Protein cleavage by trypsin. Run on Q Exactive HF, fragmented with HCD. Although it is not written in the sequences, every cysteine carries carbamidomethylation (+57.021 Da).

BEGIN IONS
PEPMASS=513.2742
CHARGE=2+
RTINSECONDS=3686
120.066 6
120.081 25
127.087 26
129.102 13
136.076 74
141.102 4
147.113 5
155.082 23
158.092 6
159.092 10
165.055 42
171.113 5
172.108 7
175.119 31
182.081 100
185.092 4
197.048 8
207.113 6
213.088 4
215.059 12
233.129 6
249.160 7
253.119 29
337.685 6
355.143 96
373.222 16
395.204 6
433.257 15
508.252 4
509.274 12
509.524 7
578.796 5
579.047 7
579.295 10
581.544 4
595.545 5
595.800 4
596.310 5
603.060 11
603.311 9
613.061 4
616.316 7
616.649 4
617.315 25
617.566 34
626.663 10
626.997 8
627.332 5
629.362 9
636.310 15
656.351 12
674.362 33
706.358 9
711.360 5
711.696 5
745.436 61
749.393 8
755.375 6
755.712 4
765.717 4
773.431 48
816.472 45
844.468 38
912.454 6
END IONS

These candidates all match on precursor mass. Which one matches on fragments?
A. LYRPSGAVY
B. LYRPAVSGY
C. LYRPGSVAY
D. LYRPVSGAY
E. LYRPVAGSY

C = LYRPGSVAY. Looking at matched b and y ions, we get 7 for A, 5 for B, 9 for C, 7 for D and 5 for E.

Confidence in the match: 99%
Peak annotations: 182.081 (y1), 136.076 (Y immonium), 745.436 (a7), 773.431 (b7), 816.472 (a8), 844.468 (b8), 674.362 (b6), 253.119 (y2), 433.257 (b3), 656.351 (b6-H2O), 749.393 (y7), 249.160 (a2), 337.685 (b6^2), 912.454 (y8)